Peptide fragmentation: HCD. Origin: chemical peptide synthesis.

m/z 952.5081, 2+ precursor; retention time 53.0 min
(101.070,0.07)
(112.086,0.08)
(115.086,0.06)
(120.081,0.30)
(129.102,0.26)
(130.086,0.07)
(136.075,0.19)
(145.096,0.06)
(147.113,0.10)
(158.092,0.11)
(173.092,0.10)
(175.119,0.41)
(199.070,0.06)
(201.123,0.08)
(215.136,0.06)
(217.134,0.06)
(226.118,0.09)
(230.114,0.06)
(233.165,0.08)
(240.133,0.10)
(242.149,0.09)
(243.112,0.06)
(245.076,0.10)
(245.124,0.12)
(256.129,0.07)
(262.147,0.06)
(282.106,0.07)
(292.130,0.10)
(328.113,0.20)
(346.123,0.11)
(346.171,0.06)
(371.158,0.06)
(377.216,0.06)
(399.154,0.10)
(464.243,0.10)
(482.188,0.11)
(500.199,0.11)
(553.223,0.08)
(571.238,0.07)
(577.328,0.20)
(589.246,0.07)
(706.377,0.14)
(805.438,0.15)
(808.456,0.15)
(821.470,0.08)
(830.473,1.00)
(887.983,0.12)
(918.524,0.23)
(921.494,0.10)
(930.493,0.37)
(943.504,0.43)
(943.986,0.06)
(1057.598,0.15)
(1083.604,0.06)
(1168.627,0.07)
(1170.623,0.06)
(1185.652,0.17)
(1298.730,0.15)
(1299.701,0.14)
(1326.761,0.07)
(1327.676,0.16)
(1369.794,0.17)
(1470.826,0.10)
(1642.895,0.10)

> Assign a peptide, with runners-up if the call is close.
EDTATALQRLVELTTSR, probability 99%

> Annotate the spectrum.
{"175.119": "y1", "262.147": "y2", "464.243": "y4", "577.328": "y5", "706.377": "y6", "805.438": "y7", "918.524": "y8", "830.473": "y15 2+", "887.983": "y16 2+", "245.076": "b2", "346.123": "b3", "589.246": "b6", "1327.676": "b12", "158.092": "y1-NH3", "245.124": "y2-NH3", "346.171": "y3-NH3", "1057.598": "y9-NH3", "1185.652": "y10-NH3", "1298.730": "y11-NH3", "1369.794": "y12-NH3", "1470.826": "y13-NH3", "821.470": "y15-H2O 2+", "328.113": "b3-H2O", "399.154": "b4-H2O", "500.199": "b5-H2O", "571.238": "b6-H2O", "943.504": "precursor-H2O 2+", "943.986": "precursor-NH3 2+", "145.096": "int. TA-CO", "173.092": "int. TA", "215.136": "int. LT", "242.149": "int. LQ", "101.070": "Q immonium", "112.086": "R-NH3 immonium"}

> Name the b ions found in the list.
b2, b3, b6 and b12.